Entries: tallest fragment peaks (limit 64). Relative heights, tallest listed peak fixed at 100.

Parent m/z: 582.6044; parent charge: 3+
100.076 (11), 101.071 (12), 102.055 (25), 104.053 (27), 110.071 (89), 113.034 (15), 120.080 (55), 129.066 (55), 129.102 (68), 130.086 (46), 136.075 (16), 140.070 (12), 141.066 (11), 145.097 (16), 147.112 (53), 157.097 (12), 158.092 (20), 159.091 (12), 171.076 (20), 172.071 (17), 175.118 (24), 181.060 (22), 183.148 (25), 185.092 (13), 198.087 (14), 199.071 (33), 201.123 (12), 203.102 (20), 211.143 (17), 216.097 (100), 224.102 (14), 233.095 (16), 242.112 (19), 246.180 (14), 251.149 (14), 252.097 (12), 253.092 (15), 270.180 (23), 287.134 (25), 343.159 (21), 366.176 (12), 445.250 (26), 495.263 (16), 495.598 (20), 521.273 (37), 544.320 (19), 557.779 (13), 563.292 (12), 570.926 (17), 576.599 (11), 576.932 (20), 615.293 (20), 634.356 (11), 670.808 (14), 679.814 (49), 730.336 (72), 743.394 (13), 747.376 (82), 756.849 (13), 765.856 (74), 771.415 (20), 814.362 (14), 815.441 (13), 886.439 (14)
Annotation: 147.112 -> y1 +K, 246.180 -> y2 +V, 521.273 -> y5 +GMS, 634.356 -> y6 +L, 771.415 -> y7 +H, 886.439 -> y8 +D, 557.779 -> y10++ +DL, 615.293 -> y11++ +D, 679.814 -> y12++ +E, 730.336 -> y13++ +T, 765.856 -> y14++ +A, 216.097 -> b2 +TN, 287.134 -> b3 +A, 129.102 -> y1-H2O, 130.086 -> y1-NH3, 670.808 -> y12-H2O++, 756.849 -> y14-H2O++, 814.362 -> y15-NH3++, 198.087 -> b2-H2O, 199.071 -> b2-NH3, 576.599 -> precursor-H2O+++, 576.932 -> precursor-NH3+++, 251.149 -> internal HL, 253.092 -> internal DH, 366.176 -> internal LDH, 102.055 -> E immonium, 104.053 -> M immonium, 110.071 -> H immonium
Shortlist:
1. TNATEDDLDHLGMSVK | 99%
Calculated monoisotopic mass: 1744.7938 Da | Mass error: -1.4 ppm | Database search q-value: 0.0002 | Protein match: Coatomer subunit beta (Bma-copb-1, A0A1P6BLV5) | Residues the ladder does not order: T1-N2, D7-L8, G12-S14

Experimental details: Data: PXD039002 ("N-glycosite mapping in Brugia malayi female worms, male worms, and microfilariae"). Organism of origin: Brugia malayi. Recorded for this sample: material: whole worms; time: adult male; treatment: PNGase F deglycosylation in 18O water; extract: total tryptic peptides (no enrichment). Protease for the digest: trypsin. The measurements were made on Q Exactive.